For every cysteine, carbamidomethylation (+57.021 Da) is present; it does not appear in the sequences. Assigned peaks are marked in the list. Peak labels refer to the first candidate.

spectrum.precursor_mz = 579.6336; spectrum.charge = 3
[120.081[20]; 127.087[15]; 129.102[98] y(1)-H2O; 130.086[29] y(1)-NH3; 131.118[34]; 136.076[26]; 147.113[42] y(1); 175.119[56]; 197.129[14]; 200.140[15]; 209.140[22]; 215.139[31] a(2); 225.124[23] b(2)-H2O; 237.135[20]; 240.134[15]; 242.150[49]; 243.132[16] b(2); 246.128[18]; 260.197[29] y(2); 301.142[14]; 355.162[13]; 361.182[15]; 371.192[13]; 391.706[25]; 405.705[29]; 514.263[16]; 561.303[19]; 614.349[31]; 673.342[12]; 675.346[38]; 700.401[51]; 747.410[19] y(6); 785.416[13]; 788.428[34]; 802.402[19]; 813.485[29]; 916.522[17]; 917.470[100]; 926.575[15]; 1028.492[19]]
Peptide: IEKELTEM[Oxidation]CEVVIK, probability 90%
Modifications: oxidation on M8 | Chemical formula: C74H129N17O26S2 | Monoisotopic mass: 1735.8736 Da | Precursor error: +3.1 ppm | Cleavages seen: 4 of 13 | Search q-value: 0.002 | Source protein: 14-3-3 domain-containing protein (DPMN_062437, A0A9D4C8W1) | Protein positions: 87-100 | Species: Dreissena polymorpha | Measured neutral mass: 1735.879 Da
Probably co-isolated: LQELNSIADR [z=2] - 175.119 y(1), 242.150 b(2), 361.182 y(3), 371.192 b(3), 561.303 y(5), 675.346 y(6), 788.428 y(7), 917.470 y(8)

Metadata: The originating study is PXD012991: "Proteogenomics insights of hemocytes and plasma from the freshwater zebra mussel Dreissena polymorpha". The sample was taken from Dreissena polymorpha. The peptides result from digestion with trypsin. Instrument used: Q Exactive.